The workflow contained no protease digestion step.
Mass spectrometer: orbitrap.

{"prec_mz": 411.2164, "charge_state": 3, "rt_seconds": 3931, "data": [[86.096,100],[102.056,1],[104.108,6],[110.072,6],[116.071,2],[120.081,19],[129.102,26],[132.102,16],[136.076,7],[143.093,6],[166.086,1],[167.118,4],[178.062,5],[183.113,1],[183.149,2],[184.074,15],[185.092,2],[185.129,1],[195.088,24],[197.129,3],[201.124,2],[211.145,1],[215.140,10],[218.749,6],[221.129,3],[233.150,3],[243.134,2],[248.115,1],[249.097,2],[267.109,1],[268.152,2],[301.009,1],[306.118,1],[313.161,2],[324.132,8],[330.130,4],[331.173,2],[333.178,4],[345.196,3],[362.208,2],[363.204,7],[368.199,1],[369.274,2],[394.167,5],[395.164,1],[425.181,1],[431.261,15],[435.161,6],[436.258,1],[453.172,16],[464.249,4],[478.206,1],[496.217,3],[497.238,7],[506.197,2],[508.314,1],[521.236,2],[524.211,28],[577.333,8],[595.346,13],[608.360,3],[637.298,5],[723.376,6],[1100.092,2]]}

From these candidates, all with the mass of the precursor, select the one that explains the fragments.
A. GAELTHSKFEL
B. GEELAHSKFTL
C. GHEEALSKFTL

Choice C (GHEEALSKFTL). How many b and y ions does each candidate match? 1 for A, 5 for B and 9 for C.

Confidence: 0.99
Peak identities: {"132.102": "y1+", "233.150": "y2+", "508.314": "y4+", "595.346": "y5+", "195.088": "b2+", "324.132": "b3+", "453.172": "b4+", "524.211": "b5+", "637.298": "b6+", "215.140": "y2-H2O+", "362.208": "y3-H2O+", "577.333": "y5-H2O+", "306.118": "b3-H2O+", "435.161": "b4-H2O+", "506.197": "b5-H2O+", "425.181": "a4+", "496.217": "a5+", "183.113": "int. LS-H2O", "185.129": "int. AL", "201.124": "int. LS", "249.097": "int. HE-H2O", "267.109": "int. HE", "330.130": "int. EEA", "363.204": "int. SKF", "464.249": "int. SKFT", "86.096": "imm L/I", "102.056": "imm E", "110.072": "imm H", "120.081": "imm F"}